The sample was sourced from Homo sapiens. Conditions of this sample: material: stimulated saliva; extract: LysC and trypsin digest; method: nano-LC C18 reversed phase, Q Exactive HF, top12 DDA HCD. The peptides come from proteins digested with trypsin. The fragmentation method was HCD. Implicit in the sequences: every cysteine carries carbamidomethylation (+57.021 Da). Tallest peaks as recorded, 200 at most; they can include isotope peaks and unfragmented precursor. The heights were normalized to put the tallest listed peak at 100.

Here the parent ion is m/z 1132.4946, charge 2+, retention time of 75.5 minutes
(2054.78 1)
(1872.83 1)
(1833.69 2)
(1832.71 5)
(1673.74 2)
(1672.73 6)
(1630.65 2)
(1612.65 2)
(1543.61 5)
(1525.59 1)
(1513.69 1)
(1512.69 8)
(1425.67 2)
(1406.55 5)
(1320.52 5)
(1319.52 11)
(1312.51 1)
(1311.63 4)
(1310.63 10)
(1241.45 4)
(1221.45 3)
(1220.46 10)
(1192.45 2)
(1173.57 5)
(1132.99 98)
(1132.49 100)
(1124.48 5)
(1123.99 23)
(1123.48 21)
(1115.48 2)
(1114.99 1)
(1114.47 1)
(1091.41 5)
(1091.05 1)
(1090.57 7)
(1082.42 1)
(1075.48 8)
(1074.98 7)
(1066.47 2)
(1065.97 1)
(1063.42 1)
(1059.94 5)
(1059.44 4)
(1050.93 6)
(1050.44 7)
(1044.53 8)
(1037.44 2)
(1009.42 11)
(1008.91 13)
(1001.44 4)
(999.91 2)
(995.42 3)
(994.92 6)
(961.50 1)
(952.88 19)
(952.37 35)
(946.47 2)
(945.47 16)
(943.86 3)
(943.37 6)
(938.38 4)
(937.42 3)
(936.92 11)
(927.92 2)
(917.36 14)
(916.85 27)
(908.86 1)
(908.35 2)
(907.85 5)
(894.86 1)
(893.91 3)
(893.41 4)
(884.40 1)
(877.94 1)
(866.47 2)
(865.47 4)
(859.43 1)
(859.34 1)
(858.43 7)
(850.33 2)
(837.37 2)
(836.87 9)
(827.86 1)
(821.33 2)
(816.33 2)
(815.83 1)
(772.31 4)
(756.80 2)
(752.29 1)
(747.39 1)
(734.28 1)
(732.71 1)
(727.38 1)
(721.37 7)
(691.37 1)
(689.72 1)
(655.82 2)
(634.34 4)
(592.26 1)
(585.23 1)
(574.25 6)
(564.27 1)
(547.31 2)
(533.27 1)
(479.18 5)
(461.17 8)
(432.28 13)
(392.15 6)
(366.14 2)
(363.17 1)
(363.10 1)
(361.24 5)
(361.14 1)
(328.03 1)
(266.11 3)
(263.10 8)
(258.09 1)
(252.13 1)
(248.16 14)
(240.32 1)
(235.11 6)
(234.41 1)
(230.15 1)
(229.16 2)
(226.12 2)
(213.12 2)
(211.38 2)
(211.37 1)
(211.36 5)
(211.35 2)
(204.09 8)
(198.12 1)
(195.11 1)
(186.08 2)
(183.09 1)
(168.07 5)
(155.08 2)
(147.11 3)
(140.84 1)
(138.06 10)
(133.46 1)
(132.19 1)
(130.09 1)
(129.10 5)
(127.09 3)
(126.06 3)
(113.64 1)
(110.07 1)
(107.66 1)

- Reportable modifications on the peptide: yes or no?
  No modification to report.

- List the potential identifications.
  1. DFESLCSDHEVSHSSDAITK (high)

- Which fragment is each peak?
  1132.49 → parent++
1132.99 → parent++ iso1
952.37 → b17++
916.85 → b16++
1123.99 → parent-H2O++ iso1
1123.48 → parent-H2O++
952.88 → b17++ iso1
945.47 → y9
248.16 → y2
917.36 → b16++ iso1
432.28 → y4
1008.91 → b18++
936.92 → y17++
1009.42 → b18++ iso1
1319.52 → b11
1220.46 → b10
1310.63 → y12
836.87 → y15++
1044.53 → y10
1512.69 → y14
461.17 → b4-H2O
263.10 → b2
1075.48 → y19++ iso1
858.43 → y8
721.37 → y7
1074.98 → y19++
1050.44 → b19-H2O++
235.11 → a2
392.15 → b3
574.25 → b5-H2O
1672.73 → y15
943.37 → b17-H2O++
479.18 → b4
1320.52 → b11 iso1
361.24 → y3
1173.57 → y11
1059.94 → b19++ iso1
907.85 → b16-H2O++
1832.71 → b16
1406.55 → b12
129.10 → y1-H2O
1543.61 → b13
1091.41 → b9
1124.48 → parent-H2O++ iso2
634.34 → y6
893.41 → y16++
1059.44 → b19++
1311.63 → y12 iso1
1001.44 → y18++
772.31 → b13++
1221.45 → b10 iso1
937.42 → y17++ iso1
893.91 → y16++ iso1
147.11 → y1
1425.67 → y13
1673.74 → y15 iso1
1630.65 → b14
908.35 → b16-H2O++ iso1
1192.45 → a10
946.47 → y9 iso1
927.92 → y17-H2O++
837.37 → y15++ iso1
816.33 → b14++ iso1
1612.65 → b14-H2O
655.82 → y12++
850.33 → b15-H2O++
1066.47 → y19-NH3++
547.31 → y5
999.91 → b18-H2O++
1872.83 → y17
859.34 → b15++
1513.69 → y14 iso1
564.27 → a5
1063.42 → a9
110.07 → imm(H)
230.15 → y2-H2O
592.26 → b5
752.29 → b6
815.83 → b14++
827.86 → y15-H2O++
884.40 → y16-H2O++
361.14 → internal SSDA
859.43 → y8 iso1
1525.59 → b13-H2O
734.28 → b6-H2O
130.09 → y1-NH3
1065.97 → y19-H2O++
363.10 → internal CSD

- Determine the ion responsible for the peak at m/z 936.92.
  What appears at m/z 936.92 is y17++, namely the last 17 residues (SLCSDHEVSHSSDAITK), charge 2+.

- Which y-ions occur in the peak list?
  y1, y2, y3, y4, y5, y6, y7, y8, y9, y10, y11, y12, y13, y14, y15, y16, y17, y18 and y19.

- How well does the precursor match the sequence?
  Calculated m/z: 1132.4922; error: +2.1 ppm.